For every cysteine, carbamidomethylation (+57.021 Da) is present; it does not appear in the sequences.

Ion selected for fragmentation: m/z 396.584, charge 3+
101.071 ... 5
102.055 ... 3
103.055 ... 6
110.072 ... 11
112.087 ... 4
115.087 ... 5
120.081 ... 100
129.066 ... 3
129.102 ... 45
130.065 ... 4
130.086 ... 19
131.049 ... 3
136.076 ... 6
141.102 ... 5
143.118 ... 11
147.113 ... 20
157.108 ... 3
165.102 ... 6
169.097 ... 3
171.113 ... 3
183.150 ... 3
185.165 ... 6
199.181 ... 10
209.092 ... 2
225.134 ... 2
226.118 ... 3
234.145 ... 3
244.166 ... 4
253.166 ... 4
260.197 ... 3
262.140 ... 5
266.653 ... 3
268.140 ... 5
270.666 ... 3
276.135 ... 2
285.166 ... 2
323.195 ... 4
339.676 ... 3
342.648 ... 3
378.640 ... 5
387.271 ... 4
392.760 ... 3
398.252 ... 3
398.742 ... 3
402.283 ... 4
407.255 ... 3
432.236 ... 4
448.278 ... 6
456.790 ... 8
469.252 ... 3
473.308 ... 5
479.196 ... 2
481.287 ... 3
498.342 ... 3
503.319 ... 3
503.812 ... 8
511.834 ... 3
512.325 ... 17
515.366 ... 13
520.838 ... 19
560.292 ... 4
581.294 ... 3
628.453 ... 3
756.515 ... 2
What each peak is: 147.113 -> y1, 402.283 -> y3, 515.366 -> y4, 628.453 -> y5, 756.515 -> y6, 520.838 -> y8++, 276.135 -> b2, 432.236 -> b3, 560.292 -> b4, 129.102 -> y1-H2O, 130.086 -> y1-NH3, 498.342 -> y4-NH3, 512.325 -> y8-NH3++, 285.166 -> int. QR, 398.252 -> int. RQI, 101.071 -> immonium Q, 112.087 -> immonium R-NH3, 120.081 -> immonium F
Assignment: FQRQILRVK, 0.99
Modifications: none | Elemental formula: C54H94N18O12 | Cleavages seen: 7 of 8 | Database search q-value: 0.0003 | From protein: Ras-related protein R-Ras2 (Rras2, P62071) | Location: 107-115 | Neutral mass: 1186.730 Da

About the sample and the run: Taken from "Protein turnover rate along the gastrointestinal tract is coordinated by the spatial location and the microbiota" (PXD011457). The analysed material came from Mus musculus. The digesting enzyme was trypsin. Precursor fragmentation: HCD.